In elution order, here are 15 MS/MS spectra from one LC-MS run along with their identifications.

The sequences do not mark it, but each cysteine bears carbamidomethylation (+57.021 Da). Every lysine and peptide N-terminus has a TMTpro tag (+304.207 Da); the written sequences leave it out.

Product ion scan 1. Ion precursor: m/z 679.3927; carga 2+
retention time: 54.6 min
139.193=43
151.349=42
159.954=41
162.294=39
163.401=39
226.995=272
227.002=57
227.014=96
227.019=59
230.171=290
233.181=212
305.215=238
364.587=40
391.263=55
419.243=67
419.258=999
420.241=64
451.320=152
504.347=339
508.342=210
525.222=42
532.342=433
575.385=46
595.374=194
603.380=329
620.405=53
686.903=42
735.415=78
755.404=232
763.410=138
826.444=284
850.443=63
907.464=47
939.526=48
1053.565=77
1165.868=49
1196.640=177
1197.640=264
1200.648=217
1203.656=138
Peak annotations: 451.32 = y1, 508.34 = y2, 595.37 = y3, 755.40 = y4, 826.44 = y5, 939.53 = y6, 419.26 = b1, 532.34 = b2, 603.38 = b3, 763.41 = b4, 850.44 = b5, 907.46 = b6, 391.26 = a1, 504.35 = a2, 575.39 = a3, 735.42 = a4, 305.22 = tag ion
Proposed sequence: NIACSGK [99%]
Formula: C45[13C]14H102N12[15N]4O17S | Explained intensity: 62% | Bond coverage: 6 of 6

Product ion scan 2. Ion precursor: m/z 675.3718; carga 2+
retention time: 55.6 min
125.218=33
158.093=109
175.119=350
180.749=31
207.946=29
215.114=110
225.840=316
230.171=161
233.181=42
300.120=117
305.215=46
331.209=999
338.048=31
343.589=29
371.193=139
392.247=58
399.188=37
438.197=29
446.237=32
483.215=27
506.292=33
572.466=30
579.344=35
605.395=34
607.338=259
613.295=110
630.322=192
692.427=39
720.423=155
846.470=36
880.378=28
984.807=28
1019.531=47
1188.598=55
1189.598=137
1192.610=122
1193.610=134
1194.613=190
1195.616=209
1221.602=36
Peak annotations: 175.12 = y1, 331.21 = y3, 446.24 = y4, 630.32 = y6, 392.25 = b1, 506.29 = b2, 607.34 = b3, 720.42 = b4, 1019.53 = b7, 158.09 = y1-NH3, 215.11 = y2-NH3, 613.30 = y6-NH3, 579.34 = a3, 692.43 = a4, 300.12 = PSD internal, 399.19 = PSDV internal, 305.22 = tag ion
Proposed sequence: SNTLPSDVGR [99%]
Formula: C50[13C]7H97N15[15N]2O20 | Explained intensity: 59% | Bond coverage: 7 of 9

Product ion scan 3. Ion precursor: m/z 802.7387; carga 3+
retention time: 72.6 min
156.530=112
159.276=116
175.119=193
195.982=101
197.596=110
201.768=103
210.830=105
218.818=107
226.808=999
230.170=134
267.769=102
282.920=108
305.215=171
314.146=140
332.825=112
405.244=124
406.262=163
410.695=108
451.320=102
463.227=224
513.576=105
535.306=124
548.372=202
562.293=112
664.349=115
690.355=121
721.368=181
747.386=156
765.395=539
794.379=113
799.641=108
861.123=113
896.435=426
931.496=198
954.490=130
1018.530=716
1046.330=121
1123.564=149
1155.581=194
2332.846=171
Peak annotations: 175.12 = y1, 463.23 = y4, 562.29 = y5, 690.36 = y6, 931.50 = y8, 1018.53 = y9, 1155.58 = y10, 406.26 = b1, 535.31 = b2, 664.35 = b3, 765.40 = b4, 896.44 = b5, 1123.56 = b7, 747.39 = b4-H2O, 305.22 = tag ion
Proposed sequence: TEETMLNQHSQLQVSSNR [99%]
Formula: C92[13C]7H165N29[15N]2O36S | Explained intensity: 48% | Bond coverage: 13 of 17

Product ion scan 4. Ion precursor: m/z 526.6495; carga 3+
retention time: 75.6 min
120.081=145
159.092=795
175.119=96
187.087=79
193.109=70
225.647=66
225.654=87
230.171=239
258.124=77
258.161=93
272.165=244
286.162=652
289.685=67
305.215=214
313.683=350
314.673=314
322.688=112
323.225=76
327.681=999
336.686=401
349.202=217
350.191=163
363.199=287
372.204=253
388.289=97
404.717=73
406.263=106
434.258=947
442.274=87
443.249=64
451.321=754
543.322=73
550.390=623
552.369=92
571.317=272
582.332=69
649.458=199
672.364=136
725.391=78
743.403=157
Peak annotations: 451.32 = y1, 550.39 = y2, 649.46 = y3, 434.26 = b1, 571.32 = b2, 286.16 = b2++, 672.36 = b3, 336.69 = b3++, 743.40 = b4, 372.20 = b4++, 327.68 = b3-H2O++, 725.39 = b4-H2O, 363.20 = b4-H2O++, 406.26 = a1, 543.32 = a2, 258.12 = AW internal, 159.09 = immonium W, 305.22 = tag ion
Proposed sequence: EHTAWVVK [99%]
Formula: C61[13C]14H118N14[15N]4O18 | Explained intensity: 71% | Bond coverage: 7 of 7

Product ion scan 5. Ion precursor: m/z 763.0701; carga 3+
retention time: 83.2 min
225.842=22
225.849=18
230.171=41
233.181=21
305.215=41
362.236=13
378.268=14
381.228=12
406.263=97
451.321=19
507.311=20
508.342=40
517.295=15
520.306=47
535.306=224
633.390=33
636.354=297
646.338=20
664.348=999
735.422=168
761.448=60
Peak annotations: 451.32 = y1, 508.34 = y2, 520.31 = b3, 633.39 = b4, 761.45 = b5, 305.22 = tag ion
Proposed sequence: SGALQIESSEETDQGK [90%]
Formula: C83[13C]14H161N21[15N]4O37 | Explained intensity: 11% | Bond coverage: 5 of 15

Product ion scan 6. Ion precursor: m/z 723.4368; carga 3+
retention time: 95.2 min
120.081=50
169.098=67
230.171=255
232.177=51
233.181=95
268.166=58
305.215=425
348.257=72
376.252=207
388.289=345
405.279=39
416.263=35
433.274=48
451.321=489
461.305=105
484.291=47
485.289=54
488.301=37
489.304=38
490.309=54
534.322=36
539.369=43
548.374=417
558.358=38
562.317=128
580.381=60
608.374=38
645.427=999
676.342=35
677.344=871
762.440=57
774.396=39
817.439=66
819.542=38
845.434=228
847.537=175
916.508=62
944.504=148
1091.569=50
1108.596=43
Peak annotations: 451.32 = y1, 548.37 = y2, 645.43 = y3, 539.37 = y4++, 376.25 = b1, 433.27 = b2, 562.32 = b3, 677.34 = b4, 774.40 = b5, 845.43 = b6, 944.50 = b7, 1091.57 = b8, 762.44 = b9++, 348.26 = a1, 405.28 = a2, 534.32 = a3, 817.44 = a6, 916.51 = a7, 169.10 = PA internal, 268.17 = PAV internal, 580.38 = FK internal, 847.54 = PAVFK internal, 120.08 = immonium F, 305.22 = tag ion
Proposed sequence: AGEDPAVFKPPK [99%]
Formula: C82[13C]21H165N17[15N]6O26 | Explained intensity: 79% | Bond coverage: 11 of 11

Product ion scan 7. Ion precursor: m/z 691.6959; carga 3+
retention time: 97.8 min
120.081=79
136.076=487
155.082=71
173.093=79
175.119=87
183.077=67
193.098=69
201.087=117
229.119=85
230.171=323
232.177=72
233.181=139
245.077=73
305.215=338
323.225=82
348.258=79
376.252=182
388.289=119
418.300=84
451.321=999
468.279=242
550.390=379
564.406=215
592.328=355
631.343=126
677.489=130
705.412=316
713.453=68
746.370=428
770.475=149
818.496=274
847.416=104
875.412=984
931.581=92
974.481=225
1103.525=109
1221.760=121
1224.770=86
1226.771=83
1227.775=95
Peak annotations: 451.32 = y1, 550.39 = y2, 713.45 = y3, 770.48 = y4, 468.28 = b1, 631.34 = b2, 746.37 = b3, 875.41 = b4, 974.48 = b5, 1103.53 = b6, 847.42 = a4, 173.09 = EA-CO internal, 183.08 = EA-H2O internal, 201.09 = EA internal, 229.12 = EV internal, 245.08 = DE internal, 136.08 = immonium Y, 305.22 = tag ion
Proposed sequence: YYDEVEAEGYVK [99%]
Formula: C83[13C]14H143N15[15N]4O30 | Explained intensity: 62% | Bond coverage: 10 of 11

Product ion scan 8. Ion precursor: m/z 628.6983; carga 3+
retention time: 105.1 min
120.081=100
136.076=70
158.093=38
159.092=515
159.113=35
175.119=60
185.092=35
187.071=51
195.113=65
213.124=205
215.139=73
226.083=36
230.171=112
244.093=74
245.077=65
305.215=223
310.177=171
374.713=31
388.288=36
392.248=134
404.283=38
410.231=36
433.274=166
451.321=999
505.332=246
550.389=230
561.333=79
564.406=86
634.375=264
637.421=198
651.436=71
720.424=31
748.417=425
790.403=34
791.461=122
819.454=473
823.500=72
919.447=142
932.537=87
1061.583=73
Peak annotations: 451.32 = y1, 550.39 = y2, 637.42 = y3, 823.50 = y4, 392.25 = b1, 505.33 = b2, 634.38 = b3, 748.42 = b4, 819.45 = b5, 932.54 = b6, 1061.58 = b7, 720.42 = a4, 791.46 = a5, 226.08 = EN-H2O internal, 244.09 = EN internal, 159.09 = immonium W, 305.22 = tag ion
Proposed sequence: SLENAIEWSVK [99%]
Formula: C73[13C]14H140N16[15N]4O25 | Explained intensity: 70% | Bond coverage: 10 of 10

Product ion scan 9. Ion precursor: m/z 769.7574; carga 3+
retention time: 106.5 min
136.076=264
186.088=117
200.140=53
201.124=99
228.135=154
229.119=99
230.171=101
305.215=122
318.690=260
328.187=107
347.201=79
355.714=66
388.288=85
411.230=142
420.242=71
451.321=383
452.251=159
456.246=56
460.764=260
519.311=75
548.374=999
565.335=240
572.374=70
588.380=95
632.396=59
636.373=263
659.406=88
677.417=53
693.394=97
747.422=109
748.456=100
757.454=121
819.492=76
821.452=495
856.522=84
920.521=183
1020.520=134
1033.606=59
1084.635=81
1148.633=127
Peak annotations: 451.32 = y1, 588.38 = y2, 420.24 = b1, 519.31 = b2, 632.40 = b3, 747.42 = b4, 1020.52 = b7, 136.08 = immonium Y, 305.22 = tag ion
Proposed sequence: DVLDSEGYLLFYHK [99%]
Formula: C96[13C]14H165N19[15N]4O30 | Explained intensity: 21% | Bond coverage: 7 of 13
Apparently also in the isolation window: M(ox)IAGQVLDINLAAEPK/3 at m/z 769.78, with 548.37 = y2, 565.34 = b2, 636.37 = b3, 677.42 = y3, 693.39 = b4, 748.46 = y4, 819.49 = y5, 821.45 = b5, 920.52 = b6, 1033.61 = b7, 1148.63 = b8

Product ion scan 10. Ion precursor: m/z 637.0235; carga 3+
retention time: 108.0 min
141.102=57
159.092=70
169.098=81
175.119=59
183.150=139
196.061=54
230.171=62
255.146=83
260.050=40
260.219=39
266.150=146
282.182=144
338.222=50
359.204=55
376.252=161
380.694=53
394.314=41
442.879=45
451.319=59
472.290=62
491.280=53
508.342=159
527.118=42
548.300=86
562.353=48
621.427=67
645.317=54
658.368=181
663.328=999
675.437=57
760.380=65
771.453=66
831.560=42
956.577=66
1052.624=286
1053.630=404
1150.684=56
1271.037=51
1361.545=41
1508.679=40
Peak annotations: 175.12 = y1, 359.20 = y3, 472.29 = y4, 658.37 = y5, 771.45 = y6, 1052.62 = y9, 376.25 = b1, 491.28 = b2, 548.30 = b3, 663.33 = b4, 760.38 = b5, 255.15 = y2-NH3, 645.32 = b4-H2O, 141.10 = PA-CO internal, 169.10 = PA internal, 266.15 = PPA internal, 282.18 = PAI internal, 159.09 = immonium W
Proposed sequence: ADGDPPPAILWLSPR [99%]
Formula: C82[13C]7H138N20[15N]2O24 | Explained intensity: 62% | Bond coverage: 11 of 14

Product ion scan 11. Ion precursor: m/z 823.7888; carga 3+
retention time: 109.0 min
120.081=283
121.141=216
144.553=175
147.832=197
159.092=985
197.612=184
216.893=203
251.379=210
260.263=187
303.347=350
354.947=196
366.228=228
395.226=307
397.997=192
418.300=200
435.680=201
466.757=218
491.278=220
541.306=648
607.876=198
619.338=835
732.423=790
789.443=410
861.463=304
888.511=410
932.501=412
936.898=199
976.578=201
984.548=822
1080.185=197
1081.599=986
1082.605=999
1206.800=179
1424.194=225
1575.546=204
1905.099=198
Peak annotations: 984.55 = y9, 1081.60 = y10, 541.31 = y10++, 491.28 = b2, 619.34 = b3, 732.42 = b4, 789.44 = b5, 888.51 = b6, 159.09 = immonium W, 1082.61 = y10 M+1
Proposed sequence: GEQLGVVTNWPPSLEAALQR [90%]
Formula: C104[13C]7H178N28[15N]2O33 | Explained intensity: 55% | Bond coverage: 7 of 19

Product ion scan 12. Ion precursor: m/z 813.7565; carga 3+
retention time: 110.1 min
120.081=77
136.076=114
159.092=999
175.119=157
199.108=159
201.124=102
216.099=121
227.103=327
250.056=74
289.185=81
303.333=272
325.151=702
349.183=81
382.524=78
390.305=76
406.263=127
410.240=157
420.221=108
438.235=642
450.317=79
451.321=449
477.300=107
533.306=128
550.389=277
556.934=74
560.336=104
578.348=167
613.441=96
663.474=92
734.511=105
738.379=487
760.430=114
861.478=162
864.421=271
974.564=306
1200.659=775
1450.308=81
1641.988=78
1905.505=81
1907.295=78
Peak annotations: 175.12 = y1, 349.18 = y3, 420.22 = y4, 533.31 = y5, 760.43 = y7, 861.48 = y8, 974.56 = y9, 1200.66 = y11, 406.26 = b1, 477.30 = b2, 578.35 = b3, 738.38 = b4, 560.34 = b3-H2O, 199.11 = PE-CO internal, 201.12 = SL internal, 216.10 = TN internal, 227.10 = PE internal, 159.09 = immonium W
Proposed sequence: TATCWSLDPELTNILASSR [99%]
Formula: C99[13C]7H172N26[15N]2O35S | Explained intensity: 53% | Bond coverage: 12 of 18

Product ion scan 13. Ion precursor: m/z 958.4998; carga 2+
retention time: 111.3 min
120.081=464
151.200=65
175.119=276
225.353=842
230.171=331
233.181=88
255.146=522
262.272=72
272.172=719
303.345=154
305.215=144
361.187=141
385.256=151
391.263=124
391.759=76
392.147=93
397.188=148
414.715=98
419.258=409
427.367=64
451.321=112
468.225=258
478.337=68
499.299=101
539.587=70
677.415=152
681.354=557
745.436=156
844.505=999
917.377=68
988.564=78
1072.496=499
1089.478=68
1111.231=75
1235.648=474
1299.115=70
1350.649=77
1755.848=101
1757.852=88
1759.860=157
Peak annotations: 175.12 = y1, 272.17 = y2, 385.26 = y3, 499.30 = y4, 745.44 = y6, 844.51 = y7, 1235.65 = y10, 419.26 = b1, 681.35 = b3, 1072.50 = b6, 255.15 = y2-NH3, 391.26 = a1, 361.19 = FVN internal, 392.15 = DFE internal, 120.08 = immonium F, 305.22 = tag ion
Proposed sequence: NFDFEDVFVNIPR [99%]
Formula: C83[13C]7H131N19[15N]2O25 | Explained intensity: 63% | Bond coverage: 8 of 12

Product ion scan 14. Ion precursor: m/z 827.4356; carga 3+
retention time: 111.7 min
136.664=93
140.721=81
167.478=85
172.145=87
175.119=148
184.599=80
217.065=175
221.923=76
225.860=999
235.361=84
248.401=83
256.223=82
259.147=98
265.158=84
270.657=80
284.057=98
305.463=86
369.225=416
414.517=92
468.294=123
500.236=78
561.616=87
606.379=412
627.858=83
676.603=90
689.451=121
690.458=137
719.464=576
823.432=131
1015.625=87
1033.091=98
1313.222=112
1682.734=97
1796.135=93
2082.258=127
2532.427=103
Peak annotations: 175.12 = y1, 369.23 = y3, 468.29 = y4, 823.43 = y7, 606.38 = b3, 719.46 = b4
Proposed sequence: TSLIM(ox)SLVSEEFPEEVPPR [90%]
Formula: C104[13C]7H179N23[15N]2O36S | Explained intensity: 32% | Bond coverage: 6 of 18

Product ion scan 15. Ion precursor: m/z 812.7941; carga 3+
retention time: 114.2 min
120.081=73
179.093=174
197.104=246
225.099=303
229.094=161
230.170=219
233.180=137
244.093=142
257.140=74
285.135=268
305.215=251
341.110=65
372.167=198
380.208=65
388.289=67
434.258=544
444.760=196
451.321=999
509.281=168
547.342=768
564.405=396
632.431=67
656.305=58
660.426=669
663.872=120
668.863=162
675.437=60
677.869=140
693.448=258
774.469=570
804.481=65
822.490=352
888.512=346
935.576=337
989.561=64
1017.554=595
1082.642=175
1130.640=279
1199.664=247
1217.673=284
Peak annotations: 451.32 = y1, 564.41 = y2, 693.45 = y3, 822.49 = y4, 935.58 = y5, 1082.64 = y6, 434.26 = b1, 547.34 = b2, 660.43 = b3, 774.47 = b4, 888.51 = b5, 1017.55 = b6, 1130.64 = b7, 1217.67 = b8, 677.87 = b9++, 675.44 = y3-H2O, 804.48 = y4-H2O, 1199.66 = b8-H2O, 668.86 = b9-H2O++, 632.43 = a3, 989.56 = a6, 197.10 = SH-CO internal, 225.10 = SH internal, 229.09 = NN internal, 244.09 = NE internal, 257.14 = HF-CO internal, 285.14 = HF internal, 372.17 = SHF internal, 120.08 = immonium F, 305.22 = tag ion
Proposed sequence: ELINNELSHFLEEIK [99%]
Formula: C98[13C]14H180N22[15N]4O33 | Explained intensity: 88% | Bond coverage: 14 of 14

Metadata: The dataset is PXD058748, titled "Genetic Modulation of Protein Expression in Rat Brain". Taxon: Rattus norvegicus. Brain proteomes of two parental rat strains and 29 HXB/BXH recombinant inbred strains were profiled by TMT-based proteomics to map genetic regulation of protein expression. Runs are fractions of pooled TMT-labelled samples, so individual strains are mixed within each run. Conditions of this sample: material: whole brain. Proteins were subjected to digestion with trypsin. Instrument used: Orbitrap Fusion. Fragmentation used: HCD.